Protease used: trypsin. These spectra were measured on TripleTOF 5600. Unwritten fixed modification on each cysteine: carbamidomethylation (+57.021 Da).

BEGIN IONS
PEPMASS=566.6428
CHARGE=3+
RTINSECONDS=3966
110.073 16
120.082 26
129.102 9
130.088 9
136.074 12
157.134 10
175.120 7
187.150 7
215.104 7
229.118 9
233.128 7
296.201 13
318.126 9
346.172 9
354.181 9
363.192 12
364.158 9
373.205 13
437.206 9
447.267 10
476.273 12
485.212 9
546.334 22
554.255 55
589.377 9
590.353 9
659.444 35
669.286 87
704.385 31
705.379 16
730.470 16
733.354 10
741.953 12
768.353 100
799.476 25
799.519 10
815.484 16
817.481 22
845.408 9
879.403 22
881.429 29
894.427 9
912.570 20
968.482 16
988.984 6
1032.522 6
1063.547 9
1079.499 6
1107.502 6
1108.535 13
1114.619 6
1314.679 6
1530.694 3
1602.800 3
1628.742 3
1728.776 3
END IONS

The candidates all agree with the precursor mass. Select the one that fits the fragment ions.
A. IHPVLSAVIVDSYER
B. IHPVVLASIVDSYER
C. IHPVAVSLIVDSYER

Option: B; peptide: IHPVVLASIVDSYER. Tally of matched b and y ions: 7 for A, 10 for B and 7 for C.

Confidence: near certain, 99%
What each peak is:
- y1 +R, 175.12
- y4 +SYE, 554.26
- y5 +D, 669.29
- y6 +V, 768.35
- y7 +I, 881.43
- y8 +S, 968.48
- b4, 447.27
- b5 +V, 546.33
- b7 +LA, 730.47
- b8 +S, 817.48
- b8-H2O, 799.48
- b9-H2O, 912.57
- internal-VD, 215.10
- immonium H, 110.07
- immonium Y, 136.07